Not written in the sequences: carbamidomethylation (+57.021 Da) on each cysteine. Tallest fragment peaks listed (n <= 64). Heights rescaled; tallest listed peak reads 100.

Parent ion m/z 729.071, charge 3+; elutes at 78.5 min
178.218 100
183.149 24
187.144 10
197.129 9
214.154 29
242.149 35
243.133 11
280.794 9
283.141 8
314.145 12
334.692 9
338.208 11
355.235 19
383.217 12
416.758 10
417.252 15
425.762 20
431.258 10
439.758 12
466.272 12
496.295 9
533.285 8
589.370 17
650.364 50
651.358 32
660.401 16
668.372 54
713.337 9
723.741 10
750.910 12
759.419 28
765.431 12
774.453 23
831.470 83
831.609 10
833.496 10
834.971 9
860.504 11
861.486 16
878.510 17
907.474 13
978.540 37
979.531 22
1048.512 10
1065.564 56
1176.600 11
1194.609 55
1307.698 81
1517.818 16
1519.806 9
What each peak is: 214.15: a2, 242.15: b2, 243.13: LE internal, 283.14: ANP internal, 314.15: QAN internal, 338.21: b3-NH3, 355.24: b3, 466.27: b4-NH3, 533.29: y9^2, 589.37: y4, 650.36: b6-H2O, 651.36: b6-NH3, 660.40: y5, 668.37: b6, 750.91: y13-NH3^2, 759.42: y13^2, 765.43: b7, 774.45: y6, 831.47: y7, 860.50: b8-H2O, 861.49: b8-NH3, 878.51: b8, 907.47: y16-NH3^2, 978.54: y8, 1065.56: y9, 1176.60: y10-H2O, 1194.61: y10, 1307.70: y11, 1517.82: y13
Peptide candidates: {"QLLQANPILESFGNAK[GG]TVK": 0.98}
Calculated mass: 2184.1903 Da | Backbone bonds with an ion: 12 of 18 | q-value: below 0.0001 | Organism: Homo sapiens | Neutral mass: 2184.191 Da | Residues the ladder does not order: Q1-L2, Q4-N6, K16-K19

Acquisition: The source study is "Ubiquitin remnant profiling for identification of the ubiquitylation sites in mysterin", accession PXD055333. The specimen is from Homo sapiens. Experimental condition: strain: HEK293T; material: cells; genotype: mysterin RING finger and ATPase mutant (H4014N/K2426A/K2775A) overexpression; extract: K-ε-GG ubiquitin remnant peptide enrichment. Protease for the digest: trypsin. Run on Orbitrap Fusion Lumos, fragmented with HCD.